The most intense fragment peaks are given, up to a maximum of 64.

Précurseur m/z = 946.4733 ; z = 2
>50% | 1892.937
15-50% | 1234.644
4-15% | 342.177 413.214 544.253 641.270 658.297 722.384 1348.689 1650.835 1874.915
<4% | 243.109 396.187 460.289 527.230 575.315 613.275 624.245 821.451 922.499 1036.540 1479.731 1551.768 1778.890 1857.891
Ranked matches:
* NQVAMNPTNTVFDAK[hydroxyisobutyryl]R	0.85
* none of these	0.15
Bond coverage: 11 of 15 | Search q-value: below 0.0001 | From protein: Heat shock cognate 71 kDa protein (Hspa8, P63017) | Measured neutral mass: 1890.932 Da | Stretches of unproven order: N1-Q2, P7-T8, A14-R16
Explained peaks:
y10: 1234.644
b6: 658.297
b5: 544.253
y5: 722.384
b4: 413.214
y11: 1348.689
b3: 342.177
b6-NH3: 641.270
y4: 575.315
y7: 922.499
y6: 821.451
y12: 1479.731
b2: 243.109
y3: 460.289
y8: 1036.540
b5-NH3: 527.230
b4-NH3: 396.187

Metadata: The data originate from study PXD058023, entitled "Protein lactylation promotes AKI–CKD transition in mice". Sample species: Mus musculus. enzyme=trypsin. Instrument used: timsTOF Pro. Fragments with a clear isotope pattern were recalculated as singly charged ions.